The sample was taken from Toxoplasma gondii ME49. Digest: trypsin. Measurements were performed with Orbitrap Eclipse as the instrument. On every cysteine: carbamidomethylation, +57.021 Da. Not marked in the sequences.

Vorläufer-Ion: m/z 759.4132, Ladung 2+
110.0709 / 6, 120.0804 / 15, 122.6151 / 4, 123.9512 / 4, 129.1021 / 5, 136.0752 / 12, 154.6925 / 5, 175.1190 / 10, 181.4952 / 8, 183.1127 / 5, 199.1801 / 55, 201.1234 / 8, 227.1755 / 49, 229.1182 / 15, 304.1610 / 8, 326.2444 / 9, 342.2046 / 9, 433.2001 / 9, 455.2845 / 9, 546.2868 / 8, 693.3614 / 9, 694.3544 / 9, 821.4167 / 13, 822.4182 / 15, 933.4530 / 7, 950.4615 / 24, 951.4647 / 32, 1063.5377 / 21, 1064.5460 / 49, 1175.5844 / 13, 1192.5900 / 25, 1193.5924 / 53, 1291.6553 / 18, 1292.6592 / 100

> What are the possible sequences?
IIVELEQFLEER - 99%

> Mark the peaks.
- y1, 175.1190
- y2, 304.1610
- y3, 433.2001
- y4, 546.2868
- y5, 693.3614
- y6, 821.4167
- y7, 950.4615
- y8, 1063.5377
- y9, 1192.5900
- y10, 1291.6553
- b2, 227.1755
- b3, 326.2444
- b4, 455.2845
- y11-NH3++, 694.3544
- a2, 199.1801
- internal-VE-CO, 201.1234
- internal-VE, 229.1182
- internal-IVE, 342.2046
- immonium F, 120.0804

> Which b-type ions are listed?
b2, b3 and b4.

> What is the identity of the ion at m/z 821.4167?
The peak at m/z 821.4167 is the ion y6, which here means the last 6 residues (QFLEER), charge 1+.

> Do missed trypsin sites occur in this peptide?
No site was missed.